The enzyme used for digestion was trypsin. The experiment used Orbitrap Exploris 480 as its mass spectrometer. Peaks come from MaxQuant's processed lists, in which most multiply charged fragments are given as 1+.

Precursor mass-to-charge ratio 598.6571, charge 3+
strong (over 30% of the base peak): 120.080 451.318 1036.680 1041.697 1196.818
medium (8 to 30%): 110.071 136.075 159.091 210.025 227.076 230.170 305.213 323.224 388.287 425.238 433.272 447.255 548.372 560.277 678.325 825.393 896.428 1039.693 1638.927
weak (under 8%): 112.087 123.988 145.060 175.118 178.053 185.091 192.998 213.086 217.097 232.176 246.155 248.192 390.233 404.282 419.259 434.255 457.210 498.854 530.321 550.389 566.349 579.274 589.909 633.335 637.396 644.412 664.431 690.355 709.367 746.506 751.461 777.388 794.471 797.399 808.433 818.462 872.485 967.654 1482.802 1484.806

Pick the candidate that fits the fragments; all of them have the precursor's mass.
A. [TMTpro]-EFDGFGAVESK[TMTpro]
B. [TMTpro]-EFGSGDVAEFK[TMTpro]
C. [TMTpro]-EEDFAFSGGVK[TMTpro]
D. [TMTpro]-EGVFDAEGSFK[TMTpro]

Best fit: C
Matches among the b and y ions: 3 for A, 2 for B, 8 for C and 2 for D.

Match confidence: 0.99
Assignments: imm F 120.080; tag ion 305.213; b1 434.255; y1 451.318; y2 550.389; y4 664.431; b3 678.325; y5 751.461; a4 797.399; b4 825.393; b5 896.428